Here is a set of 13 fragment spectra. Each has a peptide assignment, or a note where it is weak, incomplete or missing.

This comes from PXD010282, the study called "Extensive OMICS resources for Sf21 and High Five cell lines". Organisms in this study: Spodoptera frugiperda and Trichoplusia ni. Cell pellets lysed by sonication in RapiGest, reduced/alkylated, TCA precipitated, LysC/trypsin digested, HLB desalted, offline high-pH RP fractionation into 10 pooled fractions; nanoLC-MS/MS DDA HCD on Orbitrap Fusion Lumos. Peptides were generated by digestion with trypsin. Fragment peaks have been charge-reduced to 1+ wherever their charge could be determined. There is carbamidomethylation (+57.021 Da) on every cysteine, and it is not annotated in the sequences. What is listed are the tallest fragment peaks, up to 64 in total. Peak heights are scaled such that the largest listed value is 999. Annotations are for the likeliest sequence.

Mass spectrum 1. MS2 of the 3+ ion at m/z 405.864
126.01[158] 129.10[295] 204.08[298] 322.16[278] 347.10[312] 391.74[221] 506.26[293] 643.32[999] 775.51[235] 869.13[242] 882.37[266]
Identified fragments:
y5: 506.26
y6: 643.32
y6++: 322.16
y1-H2O: 129.10
int(CAD): 347.10
Candidate peptides:
  ICADIHQSSGK: 60%
  another sequence or form: 40%
Observed mass: 1214.570 Da

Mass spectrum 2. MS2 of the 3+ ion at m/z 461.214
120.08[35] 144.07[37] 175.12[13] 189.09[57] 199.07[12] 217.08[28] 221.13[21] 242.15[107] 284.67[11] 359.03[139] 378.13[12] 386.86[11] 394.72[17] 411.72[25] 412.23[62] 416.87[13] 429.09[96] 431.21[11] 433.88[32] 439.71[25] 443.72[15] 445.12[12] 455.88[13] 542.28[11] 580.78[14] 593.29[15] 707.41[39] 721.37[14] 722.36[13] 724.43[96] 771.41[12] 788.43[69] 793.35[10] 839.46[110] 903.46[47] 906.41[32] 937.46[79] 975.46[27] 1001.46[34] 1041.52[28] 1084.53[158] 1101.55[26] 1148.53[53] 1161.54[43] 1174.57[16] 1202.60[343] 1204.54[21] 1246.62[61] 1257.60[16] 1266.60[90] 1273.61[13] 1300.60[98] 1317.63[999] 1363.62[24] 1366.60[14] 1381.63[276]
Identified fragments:
y1: 175.12
y6: 788.43
y6++: 394.72
y7: 903.46
y10: 1266.60
b2: 217.08
b7: 906.41
y4-CH4SO: 412.23
y6-CH4SO: 724.43
y6-NH3: 771.41
y7-CH4SO: 839.46
y7-NH3++: 443.72
y8-NH3: 1001.46
y9-CH4SO: 1101.55
y9-NH3: 1148.53
y10-CH4SO: 1202.60
b2-H2O: 199.07
a2: 189.09
precursor: 1381.63
immonium F: 120.08
Candidate peptides:
  DTFDDRRPGM[+15.9949]R: 90%
Formula: C55H88N20O20S
Observed mass: 1380.620 Da

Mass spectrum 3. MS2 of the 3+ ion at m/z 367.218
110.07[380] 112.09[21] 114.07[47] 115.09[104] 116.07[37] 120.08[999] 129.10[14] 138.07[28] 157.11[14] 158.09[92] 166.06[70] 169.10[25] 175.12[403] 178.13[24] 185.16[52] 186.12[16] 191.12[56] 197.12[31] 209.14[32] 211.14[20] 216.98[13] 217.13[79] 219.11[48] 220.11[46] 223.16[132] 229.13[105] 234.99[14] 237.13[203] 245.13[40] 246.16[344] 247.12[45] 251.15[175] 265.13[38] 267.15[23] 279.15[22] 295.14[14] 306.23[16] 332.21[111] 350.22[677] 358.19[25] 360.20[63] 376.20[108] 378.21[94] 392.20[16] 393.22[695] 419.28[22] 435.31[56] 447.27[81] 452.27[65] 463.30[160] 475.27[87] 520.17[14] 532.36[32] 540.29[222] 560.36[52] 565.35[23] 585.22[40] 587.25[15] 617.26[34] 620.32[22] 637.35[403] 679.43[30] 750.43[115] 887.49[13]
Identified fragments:
y1: 175.12
y2: 246.16
y3: 393.22
y3++: 197.12
y4: 540.29
y5: 637.35
y6: 750.43
y7: 887.49
b3: 350.22
b4: 463.30
b5: 560.36
y1-H2O: 157.11
y1-NH3: 158.09
y2-NH3: 229.13
y3-NH3: 376.20
y5-NH3: 620.32
b3-H2O: 332.21
a2: 185.16
a4: 435.31
a5: 532.36
int(FA-CO): 191.12
int(VH-CO): 209.14
int(LP): 211.14
int(PF-CO): 217.13
int(FA): 219.11
int(HL-CO): 223.16
int(VH): 237.13
int(PF): 245.13
int(HL): 251.15
int(FF-CO): 267.15
int(FF): 295.14
int(PFF): 392.20
int(VHLP): 447.27
immonium H: 110.07
immonium R-NH3: 112.09
immonium F: 120.08
Candidate peptides:
  LVHLPFFAR: 99%
Formula: C55H82N14O10
Observed mass: 1098.632 Da

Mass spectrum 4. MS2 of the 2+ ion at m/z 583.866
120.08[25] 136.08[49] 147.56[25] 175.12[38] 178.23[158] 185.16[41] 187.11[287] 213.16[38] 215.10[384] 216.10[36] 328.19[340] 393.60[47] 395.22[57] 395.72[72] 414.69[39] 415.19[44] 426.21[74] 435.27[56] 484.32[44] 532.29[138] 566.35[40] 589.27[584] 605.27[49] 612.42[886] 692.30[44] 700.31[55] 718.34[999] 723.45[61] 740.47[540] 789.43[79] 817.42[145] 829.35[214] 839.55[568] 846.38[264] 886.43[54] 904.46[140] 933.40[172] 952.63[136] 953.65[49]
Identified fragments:
y5: 612.42
y6: 740.47
y7: 839.55
y8: 952.63
b2: 215.10
b3: 328.19
y6-NH3: 723.45
a2: 187.11
int(VI-CO): 185.16
int(VI): 213.16
Candidate peptides:
  DVIVQPVIRK: 90%
Formula: C53H95N15O14
Observed mass: 1165.717 Da

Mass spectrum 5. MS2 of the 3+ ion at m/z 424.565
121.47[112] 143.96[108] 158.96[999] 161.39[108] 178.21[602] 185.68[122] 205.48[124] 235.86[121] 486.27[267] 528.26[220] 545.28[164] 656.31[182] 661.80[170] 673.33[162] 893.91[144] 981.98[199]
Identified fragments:
y4: 545.28
y5: 673.33
b4: 486.27
y4-NH3: 528.26
y5-NH3: 656.31
Candidate peptides:
  RIESLQQQNR: 90%
Formula: C51H90N20O18
Observed mass: 1270.673 Da

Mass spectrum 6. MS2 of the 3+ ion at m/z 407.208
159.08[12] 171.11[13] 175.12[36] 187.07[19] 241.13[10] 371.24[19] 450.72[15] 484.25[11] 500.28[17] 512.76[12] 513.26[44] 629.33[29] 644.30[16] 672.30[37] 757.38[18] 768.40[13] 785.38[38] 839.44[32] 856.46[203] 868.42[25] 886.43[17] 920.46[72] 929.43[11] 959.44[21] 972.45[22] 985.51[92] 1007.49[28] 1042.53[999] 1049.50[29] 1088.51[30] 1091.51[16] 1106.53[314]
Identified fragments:
y1: 175.12
y7: 920.46
y8: 1049.50
y9: 1106.53
b2: 171.11
b7: 785.38
y3-CH4SO: 371.24
y4-CH4SO: 500.28
y5-CH4SO: 629.33
y7-CH4SO: 856.46
y8-CH4SO: 985.51
y9-CH4SO: 1042.53
y9-H2O: 1088.51
a7: 757.38
Candidate peptides:
  IGEAREELM[+15.9949]R: 99%
Formula: C49H86N16O18S
Observed mass: 1218.602 Da

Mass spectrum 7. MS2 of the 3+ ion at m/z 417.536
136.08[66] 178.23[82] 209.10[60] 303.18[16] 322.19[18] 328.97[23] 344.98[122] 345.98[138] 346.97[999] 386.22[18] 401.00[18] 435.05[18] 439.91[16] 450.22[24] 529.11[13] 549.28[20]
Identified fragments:
y2: 303.18
y3: 450.22
b2: 209.10
b3: 322.19
y4-CH4SO: 549.28
immonium Y: 136.08
Candidate peptides:
  AHLTSQYM[+15.9949]QR: 90%
Formula: C52H83N17O17S
Observed mass: 1249.586 Da

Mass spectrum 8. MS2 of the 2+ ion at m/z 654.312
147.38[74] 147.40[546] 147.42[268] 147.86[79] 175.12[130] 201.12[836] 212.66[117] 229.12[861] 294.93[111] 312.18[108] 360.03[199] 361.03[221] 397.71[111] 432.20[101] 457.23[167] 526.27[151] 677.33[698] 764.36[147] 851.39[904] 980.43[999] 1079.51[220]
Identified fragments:
y1: 175.12
y2: 312.18
y5: 677.33
y6: 764.36
y7: 851.39
y8: 980.43
y9: 1079.51
b2: 229.12
b4: 457.23
a2: 201.12
Candidate peptides:
  DLVESSPHMHR: 99%
Formula: C54H86N18O18S
Observed mass: 1306.609 Da

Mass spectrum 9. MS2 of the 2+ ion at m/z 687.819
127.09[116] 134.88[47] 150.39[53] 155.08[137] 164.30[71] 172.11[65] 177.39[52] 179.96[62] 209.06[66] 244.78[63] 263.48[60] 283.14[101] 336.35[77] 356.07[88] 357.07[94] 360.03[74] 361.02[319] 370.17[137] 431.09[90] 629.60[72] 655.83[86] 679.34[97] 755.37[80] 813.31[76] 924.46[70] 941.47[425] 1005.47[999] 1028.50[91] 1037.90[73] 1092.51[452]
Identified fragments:
y6: 679.34
y9: 1005.47
y10: 1092.51
b2: 155.08
b3: 283.14
b4: 370.17
y9-CH4SO: 941.47
y10-CH4SO: 1028.50
a2: 127.09
Candidate peptides:
  GPQSPNDGTNLM[+15.9949]K: 90%
Formula: C55H91N17O22S
Observed mass: 1373.623 Da

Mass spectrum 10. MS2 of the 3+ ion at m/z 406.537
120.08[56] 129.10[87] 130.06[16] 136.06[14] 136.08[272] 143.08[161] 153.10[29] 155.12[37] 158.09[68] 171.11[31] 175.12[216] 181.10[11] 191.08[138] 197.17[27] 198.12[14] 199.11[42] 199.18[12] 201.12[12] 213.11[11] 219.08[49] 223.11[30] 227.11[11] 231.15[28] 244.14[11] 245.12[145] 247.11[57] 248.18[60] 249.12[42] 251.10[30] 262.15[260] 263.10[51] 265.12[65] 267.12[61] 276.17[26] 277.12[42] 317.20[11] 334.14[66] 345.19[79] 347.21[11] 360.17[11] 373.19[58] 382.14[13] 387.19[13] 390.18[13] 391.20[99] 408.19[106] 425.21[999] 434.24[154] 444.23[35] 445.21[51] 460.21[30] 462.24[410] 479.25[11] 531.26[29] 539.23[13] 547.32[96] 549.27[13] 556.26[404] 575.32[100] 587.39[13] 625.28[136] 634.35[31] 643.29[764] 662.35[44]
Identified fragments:
y1: 175.12
y2: 262.15
y3: 425.21
y3++: 213.11
y4: 556.26
y5: 643.29
b2: 276.17
b3: 391.20
b4: 462.24
b5: 575.32
b6: 662.35
y1-NH3: 158.09
y2-H2O: 244.14
y2-NH3: 245.12
y3-NH3: 408.19
y5-H2O: 625.28
b3-H2O: 373.19
b4-H2O: 444.23
b4-NH3: 445.21
b4-NH3++: 223.11
a2: 248.18
a4: 434.24
a5: 547.32
a6: 634.35
int(SM-CO): 191.08
int(IS): 201.12
int(SM): 219.08
int(YS): 251.10
int(FD): 263.10
int(FDA): 334.14
int(SMY): 382.14
int(DAIS): 387.19
immonium F: 120.08
immonium Y: 136.08
Candidate peptides:
  KFDAISMYSR: 99%
Formula: C54H84N14O16S
Observed mass: 1216.589 Da

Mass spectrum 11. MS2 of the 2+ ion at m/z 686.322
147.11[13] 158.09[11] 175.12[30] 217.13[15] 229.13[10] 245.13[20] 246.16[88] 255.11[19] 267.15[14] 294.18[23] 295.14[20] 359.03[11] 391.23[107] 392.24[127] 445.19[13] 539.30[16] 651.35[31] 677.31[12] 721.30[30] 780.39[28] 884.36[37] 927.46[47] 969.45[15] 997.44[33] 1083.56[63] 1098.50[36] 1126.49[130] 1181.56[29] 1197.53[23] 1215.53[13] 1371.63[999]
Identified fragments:
y1: 175.12
y2: 246.16
y5: 651.35
y6: 780.39
y7: 927.46
y8: 1083.56
b3: 445.19
b5: 721.30
b6: 884.36
b7: 997.44
b8: 1126.49
b9: 1197.53
y1-NH3: 158.09
y2-NH3: 229.13
y9-NH3: 1181.56
a7: 969.45
a8: 1098.50
precursor-H2O++: 677.31
precursor: 1371.63
Candidate peptides:
  [+42.0106]-MDRFEYIEAR: 99%
Formula: C60H90N16O19S
Observed mass: 1370.629 Da

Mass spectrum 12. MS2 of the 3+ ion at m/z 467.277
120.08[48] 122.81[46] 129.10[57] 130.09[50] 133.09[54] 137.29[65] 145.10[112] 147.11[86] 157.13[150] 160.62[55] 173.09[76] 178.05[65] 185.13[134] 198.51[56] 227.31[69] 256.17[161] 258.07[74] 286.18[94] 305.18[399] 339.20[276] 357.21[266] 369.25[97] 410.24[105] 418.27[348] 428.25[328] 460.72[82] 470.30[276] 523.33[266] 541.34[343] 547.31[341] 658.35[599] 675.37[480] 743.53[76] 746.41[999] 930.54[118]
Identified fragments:
y1: 147.11
y3: 305.18
y4: 418.27
y5: 547.31
y6: 675.37
y7: 746.41
y9: 930.54
b2: 173.09
b3: 286.18
b4: 357.21
b5: 470.30
b6: 541.34
y1-H2O: 129.10
y1-NH3: 130.09
y6-NH3: 658.35
b4-H2O: 339.20
b6-H2O: 523.33
a2: 145.10
int(AI-CO): 157.13
int(AI): 185.13
int(AIA): 256.17
int(AIAL): 369.25
Candidate peptides:
  TAIALAIAQELGTK: 99%
Formula: C62H110N16O20
Observed mass: 1398.809 Da

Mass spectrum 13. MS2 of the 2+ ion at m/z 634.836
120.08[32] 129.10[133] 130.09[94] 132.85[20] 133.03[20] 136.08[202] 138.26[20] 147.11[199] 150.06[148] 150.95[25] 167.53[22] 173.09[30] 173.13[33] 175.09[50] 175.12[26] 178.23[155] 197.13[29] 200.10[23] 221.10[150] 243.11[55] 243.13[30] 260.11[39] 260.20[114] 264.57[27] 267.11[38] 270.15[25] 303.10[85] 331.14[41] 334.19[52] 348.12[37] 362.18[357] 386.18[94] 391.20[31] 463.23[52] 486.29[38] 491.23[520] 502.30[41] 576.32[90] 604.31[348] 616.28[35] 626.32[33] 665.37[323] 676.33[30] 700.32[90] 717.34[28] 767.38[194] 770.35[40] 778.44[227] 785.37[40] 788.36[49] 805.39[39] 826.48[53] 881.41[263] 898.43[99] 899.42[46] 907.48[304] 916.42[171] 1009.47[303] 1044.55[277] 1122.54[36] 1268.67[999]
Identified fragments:
y1: 147.11
y2: 260.20
y4: 502.30
y5: 665.37
y6: 778.44
y7: 907.48
y8: 1044.55
b3: 362.18
b4: 491.23
b5: 604.31
b6: 767.38
b7: 881.41
b8: 1009.47
y1-H2O: 129.10
y1-NH3: 130.09
a2: 197.13
a3: 334.19
a4: 463.23
a5: 576.32
precursor-NH3++: 626.32
precursor: 1268.67
int(NQ): 243.11
int(EI): 243.13
int(HE): 267.11
immonium Y: 136.08
Candidate peptides:
  [-17.0265]-QIHEIYNQIK: 99%
Formula: C58H89N15O17
Observed mass: 1267.657 Da